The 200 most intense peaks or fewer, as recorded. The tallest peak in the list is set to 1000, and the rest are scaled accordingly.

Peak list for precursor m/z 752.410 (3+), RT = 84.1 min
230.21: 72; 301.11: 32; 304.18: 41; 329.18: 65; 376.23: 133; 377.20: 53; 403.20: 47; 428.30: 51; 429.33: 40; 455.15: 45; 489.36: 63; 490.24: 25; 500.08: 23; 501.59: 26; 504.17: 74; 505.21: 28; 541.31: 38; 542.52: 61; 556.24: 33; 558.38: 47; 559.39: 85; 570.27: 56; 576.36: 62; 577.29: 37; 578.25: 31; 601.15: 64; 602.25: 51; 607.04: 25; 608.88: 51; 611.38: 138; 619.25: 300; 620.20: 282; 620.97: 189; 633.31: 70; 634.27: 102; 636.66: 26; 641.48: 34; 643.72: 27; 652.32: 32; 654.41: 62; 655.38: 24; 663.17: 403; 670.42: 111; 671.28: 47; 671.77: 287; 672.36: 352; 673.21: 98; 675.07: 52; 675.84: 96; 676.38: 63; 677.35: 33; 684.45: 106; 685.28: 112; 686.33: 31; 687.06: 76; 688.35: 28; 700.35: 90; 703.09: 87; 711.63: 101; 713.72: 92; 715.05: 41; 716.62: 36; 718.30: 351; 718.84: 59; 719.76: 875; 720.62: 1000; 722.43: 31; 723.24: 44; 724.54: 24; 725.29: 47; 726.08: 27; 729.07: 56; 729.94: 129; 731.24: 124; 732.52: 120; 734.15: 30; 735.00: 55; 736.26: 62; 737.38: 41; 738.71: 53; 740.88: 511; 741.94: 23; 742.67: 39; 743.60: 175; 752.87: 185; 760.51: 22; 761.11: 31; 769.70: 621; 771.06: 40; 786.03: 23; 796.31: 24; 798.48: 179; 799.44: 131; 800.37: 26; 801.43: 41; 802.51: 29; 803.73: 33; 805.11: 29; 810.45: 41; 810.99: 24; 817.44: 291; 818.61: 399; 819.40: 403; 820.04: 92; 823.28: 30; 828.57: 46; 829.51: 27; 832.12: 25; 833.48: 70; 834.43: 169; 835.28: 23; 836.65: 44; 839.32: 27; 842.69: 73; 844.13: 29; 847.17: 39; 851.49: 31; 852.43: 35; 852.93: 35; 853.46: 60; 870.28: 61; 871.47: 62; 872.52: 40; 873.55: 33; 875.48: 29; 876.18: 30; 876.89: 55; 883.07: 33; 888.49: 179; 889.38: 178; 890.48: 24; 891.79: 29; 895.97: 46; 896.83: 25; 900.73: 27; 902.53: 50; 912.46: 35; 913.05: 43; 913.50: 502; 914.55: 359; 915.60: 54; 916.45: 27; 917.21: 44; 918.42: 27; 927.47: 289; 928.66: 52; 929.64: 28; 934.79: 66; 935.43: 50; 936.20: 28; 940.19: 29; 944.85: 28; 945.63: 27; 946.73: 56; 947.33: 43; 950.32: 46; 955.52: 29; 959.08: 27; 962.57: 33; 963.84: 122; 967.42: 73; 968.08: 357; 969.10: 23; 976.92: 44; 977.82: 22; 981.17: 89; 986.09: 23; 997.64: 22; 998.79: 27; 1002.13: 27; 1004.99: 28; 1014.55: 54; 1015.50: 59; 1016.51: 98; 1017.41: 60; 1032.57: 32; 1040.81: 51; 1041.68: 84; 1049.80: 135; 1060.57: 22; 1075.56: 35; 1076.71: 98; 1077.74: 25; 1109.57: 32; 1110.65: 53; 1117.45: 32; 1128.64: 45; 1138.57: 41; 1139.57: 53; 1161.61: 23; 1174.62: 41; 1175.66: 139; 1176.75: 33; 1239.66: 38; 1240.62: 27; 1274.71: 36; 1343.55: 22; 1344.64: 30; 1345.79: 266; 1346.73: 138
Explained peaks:
m/z 304.18: y2 +ER
m/z 403.20: y3 +V
m/z 619.25: y5 +DT
m/z 718.30: y6 +V
m/z 817.44: y7 +V
m/z 888.49: y8 +A
m/z 1016.51: y9 +Q
m/z 559.39: y10++ +T
m/z 671.77: y12++ +PQ
m/z 963.84: y17++
m/z 329.18: b1 +(+229.16)-V
m/z 685.28: b4 +NIE
m/z 798.48: b5 +I
m/z 913.50: b6 +D
m/z 1138.57: b8 +PQ
m/z 1239.66: b9 +T
m/z 684.45: b10++ +Q
m/z 719.76: b11++ +A
m/z 769.70: b12++ +V
m/z 819.40: b13++ +V
m/z 927.47: b15++ +DT
m/z 700.35: y6-H2O
m/z 611.38: b9-H2O++
m/z 686.33: b4 isotope
m/z 914.55: b6 isotope
m/z 1017.41: y9 isotope
m/z 1240.62: b9 isotope
Top hit: (+229.16)-VNIEIDPQTQAVVDTVER
Probability: 0.99
Lower-ranked matches: none found
Mods: a TMT 6/10/11-plex tag on the N-terminus
Calculated monoisotopic mass: 2254.2008 Da
Matched intensity: 32%
Backbone bonds with an ion: 12 of 17
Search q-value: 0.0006
Organism: Escherichia coli
Precursor neutral mass: 2254.208 Da

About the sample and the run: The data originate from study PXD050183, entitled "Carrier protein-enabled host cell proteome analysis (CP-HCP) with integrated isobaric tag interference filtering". Taxonomy: Escherichia coli. The sample: strain: DH5-alpha; material: cell lysate digest; medium: LB broth. Cleavage enzyme: trypsin. Precursors were fragmented using CID; instrument: Orbitrap Fusion. The fragment scans are low resolution (about ±0.5 m/z).